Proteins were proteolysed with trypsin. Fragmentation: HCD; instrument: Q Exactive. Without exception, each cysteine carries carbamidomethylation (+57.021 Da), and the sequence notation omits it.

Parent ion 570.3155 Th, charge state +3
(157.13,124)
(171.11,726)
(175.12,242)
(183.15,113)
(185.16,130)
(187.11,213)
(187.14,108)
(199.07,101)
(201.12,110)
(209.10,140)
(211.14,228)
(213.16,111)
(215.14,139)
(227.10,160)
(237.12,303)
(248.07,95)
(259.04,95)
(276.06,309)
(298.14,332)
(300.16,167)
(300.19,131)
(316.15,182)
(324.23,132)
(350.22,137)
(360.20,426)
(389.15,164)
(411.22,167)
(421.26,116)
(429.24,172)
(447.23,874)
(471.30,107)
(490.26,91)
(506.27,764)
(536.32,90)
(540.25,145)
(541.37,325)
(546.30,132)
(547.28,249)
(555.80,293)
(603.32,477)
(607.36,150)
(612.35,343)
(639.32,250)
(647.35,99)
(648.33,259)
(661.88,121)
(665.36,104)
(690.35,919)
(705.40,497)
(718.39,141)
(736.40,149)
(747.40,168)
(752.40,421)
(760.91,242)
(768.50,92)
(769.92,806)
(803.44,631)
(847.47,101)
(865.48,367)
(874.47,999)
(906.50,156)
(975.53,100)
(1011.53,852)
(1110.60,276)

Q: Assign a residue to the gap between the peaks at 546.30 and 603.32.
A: Delta = 57.02; match: glycine (G) (residue mass 57.02).

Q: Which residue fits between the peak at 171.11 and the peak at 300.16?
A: The spacing comes out at 129.05. That corresponds to glutamate (E), residue mass 129.04.

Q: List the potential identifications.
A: GIESVIVHALSGVSGAGR 0.99

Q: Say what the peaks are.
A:
874.47,y10
690.35,y8
447.23,y5
1011.53,y11
769.92,y16++
506.27,y11++
171.11,b2
803.44,y9
705.40,y15++
603.32,y7
360.20,y4
612.35,y13++
298.14,int(ESV-H2O)
555.80,y12++
1110.60,y12
175.12,y1
760.91,y16-H2O++
187.11,int(SV)
316.15,int(ESV)
429.24,int(IESV)
300.16,b3
906.50,b9
209.10,int(HA)
350.22,int(IVH)
546.30,y6
300.19,int(SVI)
185.16,int(VI-CO)
661.88,y14++
421.26,int(IVHA)
213.16,int(VI)
201.12,int(LS)

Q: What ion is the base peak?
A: You are looking at y10 at m/z 874.47, which corresponds to the last 10 residues (ALSGVSGAGR), charge 1+.

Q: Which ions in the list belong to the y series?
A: y1, y4, y5, y6, y7, y8, y9, y10, y11, y12, y13, y14, y15 and y16.

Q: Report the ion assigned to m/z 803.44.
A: m/z 803.44 is identified as y9, representing the last 9 residues (LSGVSGAGR), charge 1+.

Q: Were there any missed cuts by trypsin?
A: It has none.